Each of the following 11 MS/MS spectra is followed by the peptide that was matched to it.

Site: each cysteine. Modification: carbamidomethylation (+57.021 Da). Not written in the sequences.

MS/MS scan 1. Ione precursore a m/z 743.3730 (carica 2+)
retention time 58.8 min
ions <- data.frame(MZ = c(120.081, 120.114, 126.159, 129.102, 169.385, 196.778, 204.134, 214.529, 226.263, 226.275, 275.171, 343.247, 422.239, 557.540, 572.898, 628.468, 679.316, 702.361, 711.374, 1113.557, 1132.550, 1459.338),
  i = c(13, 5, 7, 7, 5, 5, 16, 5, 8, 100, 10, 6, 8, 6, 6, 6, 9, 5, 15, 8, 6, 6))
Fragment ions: 204.13 (y2 +GK); 275.17 (y3 +A); 422.24 (y4 +F); 1113.56 (y10); 129.10 (y1-18); 711.37 (p-64^2); 120.08 (imm. F)
Best match: KPM(ox)SQIFSEFAGK
ID confidence: 90%

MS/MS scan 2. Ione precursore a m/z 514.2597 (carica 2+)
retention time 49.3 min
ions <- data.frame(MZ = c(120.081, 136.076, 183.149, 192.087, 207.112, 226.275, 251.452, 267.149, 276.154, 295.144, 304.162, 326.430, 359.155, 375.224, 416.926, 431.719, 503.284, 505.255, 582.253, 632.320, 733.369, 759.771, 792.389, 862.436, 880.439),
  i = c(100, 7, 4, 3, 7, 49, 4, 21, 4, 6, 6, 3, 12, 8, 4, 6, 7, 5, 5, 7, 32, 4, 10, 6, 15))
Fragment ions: 276.15 (y2 +EK); 375.22 (y3 +V); 503.28 (y4 +Q); 632.32 (y5 +E); 733.37 (y6 +T); 880.44 (y7 +F); 295.14 (b2 +FF); 862.44 (y7-18); 431.72 (y7-18^2); 267.15 (a2); 505.26 (p-18^2); 359.16 (internal-TEQ); 120.08 (imm. F)
Best match: FFTEQVEK
ID confidence: 99%

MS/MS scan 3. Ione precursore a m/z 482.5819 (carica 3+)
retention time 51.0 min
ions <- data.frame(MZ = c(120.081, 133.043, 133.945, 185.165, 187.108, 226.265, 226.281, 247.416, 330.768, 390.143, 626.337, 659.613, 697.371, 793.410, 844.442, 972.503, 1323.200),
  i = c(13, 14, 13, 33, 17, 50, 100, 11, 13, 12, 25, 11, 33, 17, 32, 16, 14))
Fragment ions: 626.34 (y5); 697.37 (y6 +A); 844.44 (y7 +F); 972.50 (y8 +Q); 185.17 (a2); 390.14 (internal-CTQ); 120.08 (imm. F); 133.04 (imm. C(cam))
Best match: VICTQFASNLHR
ID confidence: 90%

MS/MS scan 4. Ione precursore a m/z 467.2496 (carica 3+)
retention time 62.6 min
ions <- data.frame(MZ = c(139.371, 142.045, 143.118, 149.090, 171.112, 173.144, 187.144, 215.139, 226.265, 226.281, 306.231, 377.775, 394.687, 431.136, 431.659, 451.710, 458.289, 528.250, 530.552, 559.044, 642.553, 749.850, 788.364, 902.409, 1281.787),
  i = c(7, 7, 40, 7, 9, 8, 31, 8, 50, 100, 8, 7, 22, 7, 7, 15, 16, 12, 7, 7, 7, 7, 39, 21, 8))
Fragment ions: 528.25 (y4); 788.36 (y6 +PY); 394.69 (y6^2); 902.41 (y7 +N); 451.71 (y7^2); 171.11 (b2 +GL); 143.12 (a2)
Best match: GLLTINPYHTDR
ID confidence: 90%

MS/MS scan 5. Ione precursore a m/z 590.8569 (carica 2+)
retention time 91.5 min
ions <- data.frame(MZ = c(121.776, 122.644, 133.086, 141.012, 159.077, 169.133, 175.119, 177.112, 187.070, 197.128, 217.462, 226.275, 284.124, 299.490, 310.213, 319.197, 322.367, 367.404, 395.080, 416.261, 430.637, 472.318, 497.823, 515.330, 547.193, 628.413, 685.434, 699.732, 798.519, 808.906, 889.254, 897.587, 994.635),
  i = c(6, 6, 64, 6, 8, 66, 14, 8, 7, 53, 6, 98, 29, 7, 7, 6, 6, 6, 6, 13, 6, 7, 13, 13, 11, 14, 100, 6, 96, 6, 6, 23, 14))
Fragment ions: 175.12 (y1 +R); 416.26 (y3 +LQ); 515.33 (y4 +V); 628.41 (y5 +L); 685.43 (y6 +G); 798.52 (y7 +I); 897.59 (y8 +V); 994.64 (y9 +P); 497.82 (y9^2); 187.07 (b2 +DA); 284.12 (b3 +P); 159.08 (a2); 169.13 (internal-PV-28); 197.13 (internal-PV); 310.21 (internal-PVI)
Best match: DAPVIGLVLQR
ID confidence: 99%

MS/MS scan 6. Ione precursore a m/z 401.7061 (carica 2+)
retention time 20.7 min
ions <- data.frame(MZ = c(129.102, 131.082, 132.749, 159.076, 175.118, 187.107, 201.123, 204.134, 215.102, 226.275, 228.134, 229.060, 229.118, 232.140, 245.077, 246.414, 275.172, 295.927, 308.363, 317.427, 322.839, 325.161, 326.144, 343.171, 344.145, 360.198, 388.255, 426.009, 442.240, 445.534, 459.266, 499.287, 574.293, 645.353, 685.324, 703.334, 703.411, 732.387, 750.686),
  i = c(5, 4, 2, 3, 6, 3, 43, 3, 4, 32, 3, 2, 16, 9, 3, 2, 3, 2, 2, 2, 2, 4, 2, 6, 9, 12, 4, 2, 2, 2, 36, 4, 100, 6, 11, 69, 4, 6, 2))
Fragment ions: 175.12 (y1 +R); 232.14 (y2 +G); 360.20 (y3 +Q); 459.27 (y4 +V); 574.29 (y5 +D); 703.33 (y6 +E); 229.12 (b2 +VE); 344.15 (b3 +D); 343.17 (y3-17); 442.24 (y4-17); 685.32 (y6-18); 201.12 (a2); 187.11 (internal-DV-28); 215.10 (internal-DV); 228.13 (internal-VQ); 245.08 (internal-ED)
Best match: VEDVQGR
ID confidence: 99%

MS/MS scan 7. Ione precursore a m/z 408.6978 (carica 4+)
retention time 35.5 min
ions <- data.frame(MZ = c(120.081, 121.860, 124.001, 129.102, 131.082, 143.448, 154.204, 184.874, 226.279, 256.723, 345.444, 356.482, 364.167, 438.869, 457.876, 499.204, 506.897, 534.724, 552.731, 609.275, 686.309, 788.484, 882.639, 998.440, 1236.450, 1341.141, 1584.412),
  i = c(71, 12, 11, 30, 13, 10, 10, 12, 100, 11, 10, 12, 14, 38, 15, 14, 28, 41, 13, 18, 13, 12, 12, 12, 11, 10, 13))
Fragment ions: 364.17 (y3 +CGK); 552.73 (y9^2); 609.28 (y10^2 +L); 438.87 (y11^3 +P); 686.31 (y12^2 +G); 457.88 (y12^3); 506.90 (y13^3 +F); 129.10 (y1-18); 120.08 (imm. F)
Best match: IFGPLKDHECACGK
ID confidence: 90%

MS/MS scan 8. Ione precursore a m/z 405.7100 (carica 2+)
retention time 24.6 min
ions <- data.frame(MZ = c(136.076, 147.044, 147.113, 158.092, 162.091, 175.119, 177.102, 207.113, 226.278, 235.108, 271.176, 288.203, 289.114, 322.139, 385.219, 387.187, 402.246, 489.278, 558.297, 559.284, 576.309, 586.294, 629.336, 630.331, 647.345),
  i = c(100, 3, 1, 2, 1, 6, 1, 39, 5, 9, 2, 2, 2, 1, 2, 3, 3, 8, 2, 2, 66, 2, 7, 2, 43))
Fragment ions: 175.12 (y1 +R); 288.20 (y2 +L); 402.25 (y3 +N); 489.28 (y4 +S); 576.31 (y5 +S); 647.35 (y6 +A); 235.11 (b2 +YA); 322.14 (b3 +S); 158.09 (y1-17); 271.18 (y2-17); 385.22 (y3-17); 558.30 (y5-18); 559.28 (y5-17); 629.34 (y6-18); 207.11 (a2); 289.11 (internal-SSN); 136.08 (imm. Y)
Best match: YASSNLR
ID confidence: 99%

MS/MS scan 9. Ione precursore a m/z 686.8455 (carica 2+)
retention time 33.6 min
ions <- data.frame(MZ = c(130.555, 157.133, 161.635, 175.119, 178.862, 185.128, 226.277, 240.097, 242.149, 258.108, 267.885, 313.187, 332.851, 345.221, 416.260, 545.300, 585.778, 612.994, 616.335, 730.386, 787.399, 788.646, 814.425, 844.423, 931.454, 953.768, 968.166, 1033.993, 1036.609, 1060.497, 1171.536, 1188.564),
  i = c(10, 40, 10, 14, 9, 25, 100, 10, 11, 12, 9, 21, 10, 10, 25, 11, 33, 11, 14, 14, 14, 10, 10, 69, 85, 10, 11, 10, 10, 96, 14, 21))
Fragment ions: 175.12 (y1 +R); 345.22 (y3 +AV); 416.26 (y4 +A); 545.30 (y5 +E); 616.34 (y6 +A); 730.39 (y7 +N); 787.40 (y8 +G); 844.42 (y9 +G); 931.45 (y10 +S); 1060.50 (y11 +E); 1188.56 (y12 +Q); 185.13 (b2 +AL); 313.19 (b3 +Q); 1171.54 (y12-17); 585.78 (y12-18^2); 157.13 (a2); 240.10 (internal-QE-18); 242.15 (internal-LQ); 258.11 (internal-QE)
Best match: ALQESGGNAEAAVR
ID confidence: 99%

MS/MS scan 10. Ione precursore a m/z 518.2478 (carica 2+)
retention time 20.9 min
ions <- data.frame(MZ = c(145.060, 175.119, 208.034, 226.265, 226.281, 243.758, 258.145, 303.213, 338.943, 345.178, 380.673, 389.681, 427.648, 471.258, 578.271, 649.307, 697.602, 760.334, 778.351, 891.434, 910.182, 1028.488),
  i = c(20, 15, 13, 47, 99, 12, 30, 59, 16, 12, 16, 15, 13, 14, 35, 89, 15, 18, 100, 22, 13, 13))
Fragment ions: 175.12 (y1 +R); 303.21 (y2 +K); 578.27 (y4 +CD); 649.31 (y5 +A); 778.35 (y6 +E); 389.68 (y6^2); 891.43 (y7 +L); 145.06 (b2 +SG); 258.15 (b3 +L); 760.33 (y6-18); 380.67 (y6-18^2)
Best match: SGLEACDKR
ID confidence: 99%

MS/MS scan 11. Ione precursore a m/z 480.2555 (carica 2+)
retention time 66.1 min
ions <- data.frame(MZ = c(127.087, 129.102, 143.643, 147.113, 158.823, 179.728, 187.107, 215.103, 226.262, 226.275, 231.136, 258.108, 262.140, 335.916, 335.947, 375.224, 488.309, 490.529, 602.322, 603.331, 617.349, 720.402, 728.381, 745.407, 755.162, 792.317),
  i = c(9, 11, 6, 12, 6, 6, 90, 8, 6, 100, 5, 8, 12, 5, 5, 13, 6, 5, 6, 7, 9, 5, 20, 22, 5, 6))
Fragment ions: 147.11 (y1 +K); 262.14 (y2 +D); 375.22 (y3 +L); 488.31 (y4 +L); 617.35 (y5 +E); 745.41 (y6 +Q); 215.10 (b2 +DV); 129.10 (y1-18); 728.38 (y6-17); 187.11 (a2); 258.11 (internal-QE)
Best match: DVQELLDK
ID confidence: 99%

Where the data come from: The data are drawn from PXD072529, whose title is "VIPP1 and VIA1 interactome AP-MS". Species listed for the study: Synechocystis sp. PCC 6803 and Chlamydomonas reinhardtii. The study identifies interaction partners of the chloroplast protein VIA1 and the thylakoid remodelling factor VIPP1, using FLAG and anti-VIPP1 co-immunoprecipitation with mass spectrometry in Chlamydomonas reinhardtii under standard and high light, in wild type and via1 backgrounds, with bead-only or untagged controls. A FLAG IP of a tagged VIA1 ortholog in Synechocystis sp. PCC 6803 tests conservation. Experimental condition: extract: co-immunoprecipitation eluate, in-gel trypsin digest. Digestion protease: trypsin. Fragmentation was done with HCD.